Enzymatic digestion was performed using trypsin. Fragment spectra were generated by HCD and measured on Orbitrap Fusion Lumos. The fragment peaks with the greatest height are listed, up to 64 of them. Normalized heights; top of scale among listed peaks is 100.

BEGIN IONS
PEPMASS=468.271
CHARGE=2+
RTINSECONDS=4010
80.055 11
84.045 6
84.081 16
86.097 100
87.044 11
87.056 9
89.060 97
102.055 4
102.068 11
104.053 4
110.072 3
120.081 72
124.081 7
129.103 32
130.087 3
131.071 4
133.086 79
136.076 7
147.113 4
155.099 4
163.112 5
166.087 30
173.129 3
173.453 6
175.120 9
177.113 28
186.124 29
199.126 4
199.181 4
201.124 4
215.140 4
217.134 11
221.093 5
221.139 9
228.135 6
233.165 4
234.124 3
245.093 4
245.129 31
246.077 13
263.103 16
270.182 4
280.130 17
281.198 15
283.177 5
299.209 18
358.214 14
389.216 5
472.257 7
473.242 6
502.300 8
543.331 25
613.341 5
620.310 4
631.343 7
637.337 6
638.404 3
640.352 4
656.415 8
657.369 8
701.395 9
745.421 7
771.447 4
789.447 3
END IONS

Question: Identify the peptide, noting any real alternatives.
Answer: GKIPFINF (0.98)

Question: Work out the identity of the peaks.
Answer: imm K-NH3 = 84.081 | imm L/I = 86.097 | imm N = 87.056 | imm F = 120.081 | y1 = 166.087 | b2 = 186.124 | y2-NH3 = 263.103 | y2 = 280.130 | b3-H2O = 281.198 | b3 = 299.209 | int. IPF = 358.214 | int. PFIN = 472.257 | b5 = 543.331 | y5-NH3 = 620.310 | y5 = 637.337 | b6-H2O = 638.404 | b6 = 656.415

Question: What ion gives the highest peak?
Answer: The signal at m/z 86.097 is annotated imm L/I: the immonium ion of leucine or isoleucine.

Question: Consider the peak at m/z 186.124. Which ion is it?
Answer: Peak m/z 186.124 -> b2: the first 2 residues (GK), charge 1+.

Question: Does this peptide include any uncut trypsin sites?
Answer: 1; cleavage was missed after K2.

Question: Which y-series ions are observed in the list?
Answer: y1, y2 and y5.